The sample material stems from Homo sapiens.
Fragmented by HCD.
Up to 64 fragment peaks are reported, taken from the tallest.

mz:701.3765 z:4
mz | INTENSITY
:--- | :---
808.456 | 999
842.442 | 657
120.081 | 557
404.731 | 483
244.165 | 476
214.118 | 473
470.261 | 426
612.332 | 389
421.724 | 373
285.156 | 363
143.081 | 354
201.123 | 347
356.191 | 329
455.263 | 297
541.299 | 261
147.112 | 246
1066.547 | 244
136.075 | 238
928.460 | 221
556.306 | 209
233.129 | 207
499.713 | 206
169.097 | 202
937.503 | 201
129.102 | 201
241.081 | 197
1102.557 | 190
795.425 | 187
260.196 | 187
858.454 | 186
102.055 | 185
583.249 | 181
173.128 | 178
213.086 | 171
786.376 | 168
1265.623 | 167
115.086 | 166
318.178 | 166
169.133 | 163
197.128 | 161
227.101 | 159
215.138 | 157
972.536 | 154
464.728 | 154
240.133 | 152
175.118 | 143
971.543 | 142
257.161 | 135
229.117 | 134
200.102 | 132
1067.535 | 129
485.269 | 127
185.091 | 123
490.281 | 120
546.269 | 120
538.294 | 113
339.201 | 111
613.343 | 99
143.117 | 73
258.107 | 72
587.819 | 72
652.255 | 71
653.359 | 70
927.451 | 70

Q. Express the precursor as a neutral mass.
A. The value is 2801.477 Da, the product of (m/z − 1.00728) and 4.

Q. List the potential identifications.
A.
1) AAAAAVTPAAIAAATTTLAQEEPVAAPEPK	99%

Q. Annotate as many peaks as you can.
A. 102.055 -> imm(E); 115.086 -> a2; 129.102 -> y1-H2O; 143.081 -> b2; 147.112 -> y1; 169.097 -> int PA; 169.133 -> int PV-CO; 173.128 -> int VT-CO; 197.128 -> int PV; 200.102 -> int AQ; 201.123 -> int VT; 214.118 -> b3; 215.138 -> int TL; 227.101 -> int EP; 240.133 -> int PAA; 244.165 -> y2; 257.161 -> a4; 258.107 -> int QE; 285.156 -> b4; 339.201 -> int PVAA; 356.191 -> b5; 404.731 -> y8 2+; 455.263 -> b6; 470.261 -> y4; 538.294 -> b7-H2O; 541.299 -> y5; 556.306 -> b7; 612.332 -> y6; 653.359 -> b8; 795.425 -> b10; 808.456 -> y8; 937.503 -> y9; 1066.547 -> y10; 1265.623 -> y12

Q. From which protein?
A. Serine/arginine repetitive matrix protein 1 (SRRM1, Q8IYB3), residues 840 to 869.

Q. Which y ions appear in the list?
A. y1, y2, y4, y5, y6, y8, y9, y10 and y12.

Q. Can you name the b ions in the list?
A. b2, b3, b4, b5, b6, b7, b8 and b10.

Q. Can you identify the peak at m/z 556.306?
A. The ion b7 accounts for m/z 556.306: the first 7 residues (AAAAAVT), charge 1+.